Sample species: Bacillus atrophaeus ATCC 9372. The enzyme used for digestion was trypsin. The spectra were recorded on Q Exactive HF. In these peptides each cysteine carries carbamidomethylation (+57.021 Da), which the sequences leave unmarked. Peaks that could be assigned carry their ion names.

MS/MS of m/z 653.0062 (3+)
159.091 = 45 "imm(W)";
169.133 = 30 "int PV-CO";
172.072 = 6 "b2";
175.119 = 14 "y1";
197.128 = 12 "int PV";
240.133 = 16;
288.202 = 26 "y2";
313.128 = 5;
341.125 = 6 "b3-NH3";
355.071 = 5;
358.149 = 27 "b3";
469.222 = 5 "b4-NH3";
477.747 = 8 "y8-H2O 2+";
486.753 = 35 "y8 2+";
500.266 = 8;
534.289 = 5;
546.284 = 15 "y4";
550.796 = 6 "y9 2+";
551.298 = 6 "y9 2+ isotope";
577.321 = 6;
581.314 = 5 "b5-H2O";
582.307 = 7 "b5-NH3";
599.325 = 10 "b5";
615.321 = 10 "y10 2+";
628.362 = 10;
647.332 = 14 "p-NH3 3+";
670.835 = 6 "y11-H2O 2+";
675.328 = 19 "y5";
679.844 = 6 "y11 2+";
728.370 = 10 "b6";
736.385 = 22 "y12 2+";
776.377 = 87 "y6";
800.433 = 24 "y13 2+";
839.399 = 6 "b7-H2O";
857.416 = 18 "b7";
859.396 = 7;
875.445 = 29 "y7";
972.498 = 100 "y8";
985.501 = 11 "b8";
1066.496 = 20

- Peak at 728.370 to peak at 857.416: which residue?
  Here the gap is 129.046, a match for glutamate (E) with its residue mass of 129.043.

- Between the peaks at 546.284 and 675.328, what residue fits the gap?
  Taking the difference yields 129.044, in agreement with glutamate (E), residue mass 129.043.

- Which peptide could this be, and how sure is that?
  NGWKLEEKPVTEEELR (0.99)